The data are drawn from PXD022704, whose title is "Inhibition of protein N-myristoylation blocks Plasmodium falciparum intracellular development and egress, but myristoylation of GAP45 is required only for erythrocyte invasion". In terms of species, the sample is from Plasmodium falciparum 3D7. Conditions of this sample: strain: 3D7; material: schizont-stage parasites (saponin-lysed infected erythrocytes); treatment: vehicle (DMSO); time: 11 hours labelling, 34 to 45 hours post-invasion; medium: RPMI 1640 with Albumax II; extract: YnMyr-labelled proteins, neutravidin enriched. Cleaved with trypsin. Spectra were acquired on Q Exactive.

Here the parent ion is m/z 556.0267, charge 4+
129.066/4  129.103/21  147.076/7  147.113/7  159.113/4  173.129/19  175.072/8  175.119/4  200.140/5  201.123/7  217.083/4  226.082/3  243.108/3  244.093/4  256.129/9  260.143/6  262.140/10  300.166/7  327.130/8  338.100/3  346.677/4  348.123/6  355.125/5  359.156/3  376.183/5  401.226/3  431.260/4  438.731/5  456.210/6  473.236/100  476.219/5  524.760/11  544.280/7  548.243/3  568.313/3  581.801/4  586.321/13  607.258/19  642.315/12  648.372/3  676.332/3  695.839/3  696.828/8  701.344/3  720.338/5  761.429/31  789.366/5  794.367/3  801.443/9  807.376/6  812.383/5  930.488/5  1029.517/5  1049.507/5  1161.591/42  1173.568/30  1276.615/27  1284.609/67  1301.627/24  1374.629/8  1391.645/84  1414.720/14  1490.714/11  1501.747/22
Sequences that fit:
* MKTDMLSLQNEESKIPNDK | 0.50
* MKTDMLSIQNEESKIPNDK | 0.50
Precursor neutral mass: 2220.078 Da
Ion assignments, taking the likeliest candidate:
m/z 473.236: y4
m/z 1284.609: y11-NH3
m/z 1173.568: y10
m/z 1301.627: y11
m/z 1501.747: y13
m/z 129.103: y1-H2O
m/z 173.129: internal-LS-CO
m/z 607.258: b5
m/z 1414.720: y12
m/z 586.321: y5
m/z 642.315: y11-H2O++
m/z 524.760: b9++
m/z 262.140: y2
m/z 801.443: y7
m/z 327.130: internal-PND
m/z 201.123: internal-LS
m/z 147.113: y1
m/z 348.123: internal-TDM
m/z 456.210: y4-NH3
m/z 807.376: b7
m/z 260.143: b2
m/z 476.219: b4
m/z 720.338: b6
m/z 789.366: b7-H2O
m/z 376.183: y3
m/z 930.488: y8
m/z 244.093: internal-NE
m/z 217.083: internal-TD
m/z 568.313: y5-H2O
m/z 401.226: y7++
m/z 243.108: internal-QN
m/z 226.082: internal-NE-H2O
m/z 359.156: y3-NH3